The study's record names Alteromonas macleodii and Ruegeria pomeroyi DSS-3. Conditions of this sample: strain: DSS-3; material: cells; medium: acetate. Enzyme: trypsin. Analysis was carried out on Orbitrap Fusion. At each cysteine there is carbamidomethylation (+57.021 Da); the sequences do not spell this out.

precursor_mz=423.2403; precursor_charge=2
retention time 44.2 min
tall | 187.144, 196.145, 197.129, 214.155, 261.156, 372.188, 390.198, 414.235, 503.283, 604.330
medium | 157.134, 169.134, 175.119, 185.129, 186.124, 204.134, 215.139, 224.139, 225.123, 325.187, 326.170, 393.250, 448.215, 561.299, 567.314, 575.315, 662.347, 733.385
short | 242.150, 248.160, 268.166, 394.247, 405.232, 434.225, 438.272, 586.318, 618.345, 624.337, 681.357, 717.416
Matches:
1. QITIEGGK - 0.99
Mods: none
Molecular formula: C36H64N10O13
Theoretical neutral mass: 844.4654 Da
Mass error: +0.7 ppm
Cleavages seen: 6 of 7
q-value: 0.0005
From protein: Branched-chain amino acid ABC transporter, periplasmic substrate-binding protein (SPO1939, Q5LS31)
Position in protein: 383-390
Precursor neutral mass: 844.466 Da
Fragment assignments: 186.124 y2-H2O, 187.144 IT-CO internal, 197.129 IT-H2O internal, 204.134 y2, 214.155 a2, 215.139 IT internal, 224.139 b2-H2O, 225.123 b2-NH3, 242.150 b2, 261.156 y3, 325.187 b3-H2O, 326.170 b3-NH3, 372.188 y4-H2O, 390.198 y4, 414.235 prec-H2O++, 438.272 b4-H2O, 503.283 y5, 567.314 b5-H2O, 586.318 y6-H2O, 604.330 y6, 624.337 b6-H2O, 681.357 b7-H2O, 717.416 y7